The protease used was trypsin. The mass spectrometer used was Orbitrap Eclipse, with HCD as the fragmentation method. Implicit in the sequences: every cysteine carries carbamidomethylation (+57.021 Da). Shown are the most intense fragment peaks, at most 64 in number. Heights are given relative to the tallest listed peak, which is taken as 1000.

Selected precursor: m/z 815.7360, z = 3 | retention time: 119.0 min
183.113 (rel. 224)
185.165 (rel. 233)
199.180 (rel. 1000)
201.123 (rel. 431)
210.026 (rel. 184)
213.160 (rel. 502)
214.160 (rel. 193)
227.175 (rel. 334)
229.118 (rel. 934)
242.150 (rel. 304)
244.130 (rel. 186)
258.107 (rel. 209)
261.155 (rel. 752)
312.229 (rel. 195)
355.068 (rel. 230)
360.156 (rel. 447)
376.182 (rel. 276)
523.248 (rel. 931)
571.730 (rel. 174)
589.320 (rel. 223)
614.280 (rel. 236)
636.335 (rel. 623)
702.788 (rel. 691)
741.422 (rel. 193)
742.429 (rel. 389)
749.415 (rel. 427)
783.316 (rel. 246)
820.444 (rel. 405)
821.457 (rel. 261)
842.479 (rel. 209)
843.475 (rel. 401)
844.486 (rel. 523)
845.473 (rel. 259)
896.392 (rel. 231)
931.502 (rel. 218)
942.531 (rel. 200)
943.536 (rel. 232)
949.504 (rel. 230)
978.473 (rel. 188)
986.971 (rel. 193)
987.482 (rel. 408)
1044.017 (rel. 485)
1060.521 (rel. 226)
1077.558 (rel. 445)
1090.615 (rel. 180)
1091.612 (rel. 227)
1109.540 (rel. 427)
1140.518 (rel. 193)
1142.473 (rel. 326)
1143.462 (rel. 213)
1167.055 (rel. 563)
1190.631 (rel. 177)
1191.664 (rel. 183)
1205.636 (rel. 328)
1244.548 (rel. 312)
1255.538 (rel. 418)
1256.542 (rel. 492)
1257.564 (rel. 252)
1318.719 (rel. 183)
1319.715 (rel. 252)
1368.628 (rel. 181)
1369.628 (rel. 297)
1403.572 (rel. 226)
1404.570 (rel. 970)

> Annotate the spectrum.
y2 +NK = 261.155, y3 +D = 376.182, y4 +F = 523.248, y5 +I = 636.335, y6 +L = 749.415, y7 +A = 820.444, y8 +E = 949.504, y9 +Q = 1077.558, y10 +I = 1190.631, y16++ = 986.971, b2 +ID = 229.118, b3 +M = 360.156, b9 = 1142.473, b9++ = 571.730, b10 +L = 1255.538, b11 +I = 1368.628, y2-NH3 = 244.130, y8-H2O = 931.502, y9-NH3 = 1060.521, y16-NH3++ = 978.473, a2 = 201.123, b10 isotope = 1256.542, b11 isotope = 1369.628

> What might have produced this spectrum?
IDMLECDHQLIQEALIFDNK
Certainty: high, 90%

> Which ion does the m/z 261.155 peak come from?
The peak at m/z 261.155 is y2: the last 2 residues (NK), charge 1+.